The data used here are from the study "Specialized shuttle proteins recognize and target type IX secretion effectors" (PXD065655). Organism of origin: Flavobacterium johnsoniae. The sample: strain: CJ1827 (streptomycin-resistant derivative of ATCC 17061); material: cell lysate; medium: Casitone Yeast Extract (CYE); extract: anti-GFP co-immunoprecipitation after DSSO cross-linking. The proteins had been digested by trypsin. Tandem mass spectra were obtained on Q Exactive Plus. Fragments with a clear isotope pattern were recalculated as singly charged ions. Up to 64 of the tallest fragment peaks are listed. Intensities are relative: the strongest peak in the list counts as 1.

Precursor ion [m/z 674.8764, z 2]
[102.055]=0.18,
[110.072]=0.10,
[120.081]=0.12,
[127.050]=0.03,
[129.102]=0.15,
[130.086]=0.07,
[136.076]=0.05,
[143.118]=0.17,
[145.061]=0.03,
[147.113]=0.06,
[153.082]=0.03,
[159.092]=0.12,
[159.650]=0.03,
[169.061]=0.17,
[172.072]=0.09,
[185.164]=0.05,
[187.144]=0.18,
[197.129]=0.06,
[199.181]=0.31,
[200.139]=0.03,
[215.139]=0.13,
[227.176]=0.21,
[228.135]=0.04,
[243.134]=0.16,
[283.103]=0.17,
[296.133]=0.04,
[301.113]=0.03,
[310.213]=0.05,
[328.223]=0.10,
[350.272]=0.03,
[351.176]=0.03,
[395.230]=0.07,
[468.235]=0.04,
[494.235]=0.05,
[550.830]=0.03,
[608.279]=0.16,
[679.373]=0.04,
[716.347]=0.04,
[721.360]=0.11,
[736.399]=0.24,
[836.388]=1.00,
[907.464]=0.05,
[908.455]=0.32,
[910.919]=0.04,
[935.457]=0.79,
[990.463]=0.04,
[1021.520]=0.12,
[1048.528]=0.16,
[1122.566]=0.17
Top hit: LLTLD(cam)GGQVTFK
Confidence: favoured, 75%
What each peak is:
ion	m/z
y_8	908.455
a_2	199.181
y_7	736.399
b_2	227.176
y_10	1122.566
y_1-H2O	129.102
y_9	1021.520
immonium F	120.081
b_3	328.223
y_3	395.230
y_1-NH3	130.086
y_1	147.113
b_3-H2O	310.213
y_6	679.373